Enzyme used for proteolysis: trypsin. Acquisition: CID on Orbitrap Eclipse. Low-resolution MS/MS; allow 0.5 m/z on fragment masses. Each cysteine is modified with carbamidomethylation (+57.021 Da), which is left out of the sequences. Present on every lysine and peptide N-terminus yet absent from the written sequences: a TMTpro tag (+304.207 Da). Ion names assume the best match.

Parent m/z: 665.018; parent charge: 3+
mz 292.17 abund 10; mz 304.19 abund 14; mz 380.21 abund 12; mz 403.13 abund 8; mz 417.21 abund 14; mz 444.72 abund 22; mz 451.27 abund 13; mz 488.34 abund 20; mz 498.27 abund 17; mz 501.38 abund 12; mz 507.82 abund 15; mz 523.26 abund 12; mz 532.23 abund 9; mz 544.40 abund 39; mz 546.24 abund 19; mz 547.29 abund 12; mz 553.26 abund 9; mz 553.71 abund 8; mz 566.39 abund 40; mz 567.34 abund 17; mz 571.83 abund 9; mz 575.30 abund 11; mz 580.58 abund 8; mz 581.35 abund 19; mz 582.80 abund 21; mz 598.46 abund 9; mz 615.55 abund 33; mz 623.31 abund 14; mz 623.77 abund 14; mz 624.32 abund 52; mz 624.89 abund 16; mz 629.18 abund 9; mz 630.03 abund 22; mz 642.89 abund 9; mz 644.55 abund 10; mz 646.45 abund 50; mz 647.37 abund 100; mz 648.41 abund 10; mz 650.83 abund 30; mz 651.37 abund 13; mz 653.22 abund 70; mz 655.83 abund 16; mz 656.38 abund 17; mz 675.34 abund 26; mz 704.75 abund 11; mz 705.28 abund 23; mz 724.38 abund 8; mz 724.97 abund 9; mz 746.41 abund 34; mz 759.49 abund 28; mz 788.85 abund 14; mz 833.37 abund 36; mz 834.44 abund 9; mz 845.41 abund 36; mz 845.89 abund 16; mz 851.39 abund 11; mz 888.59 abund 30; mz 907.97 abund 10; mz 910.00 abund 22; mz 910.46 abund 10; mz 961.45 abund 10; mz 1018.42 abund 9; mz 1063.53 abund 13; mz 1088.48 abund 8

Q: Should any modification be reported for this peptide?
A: No, none.

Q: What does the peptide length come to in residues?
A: Peptide length = 15 residues.

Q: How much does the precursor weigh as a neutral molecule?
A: That works out to 1992.032 Da: (m/z − 1.00728) × 3.

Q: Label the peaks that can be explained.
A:
m/z 304.19: y2+ +ER
m/z 417.21: y3+ +I
m/z 546.24: y4+ +E
m/z 675.34: y5+ +E
m/z 746.41: y6+ +A
m/z 833.37: y7+ +S
m/z 961.45: y8+ +Q
m/z 1018.42: y9+ +G
m/z 553.26: y10++ +S
m/z 646.45: b3+ +EIV
m/z 759.49: b4+ +L
m/z 888.59: b5+ +E
m/z 580.58: b8++ +SGQ
m/z 624.32: b9++ +S
m/z 788.85: b12++ +AEE
m/z 845.41: b13++ +I
m/z 910.00: b14++ +E
m/z 1088.48: y10-NH3+
m/z 544.40: y10-H2O++
m/z 507.82: b7-H2O++
m/z 571.83: b8-H2O++
m/z 615.55: b9-H2O++
m/z 834.44: y7+ M+1

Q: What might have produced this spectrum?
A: EIVLESGQSAEEIER - 0.99

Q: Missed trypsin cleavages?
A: None.

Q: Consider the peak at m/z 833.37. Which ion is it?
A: At m/z 833.37 the ion is y7+, which denotes the last 7 residues (SAEEIER), charge 1+.

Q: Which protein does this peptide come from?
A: Putative ATP-binding protein (KY5_5277c, A0A291QFS6), residues 13 to 27.

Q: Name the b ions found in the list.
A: b3, b4, b5, b8, b9, b12, b13 and b14.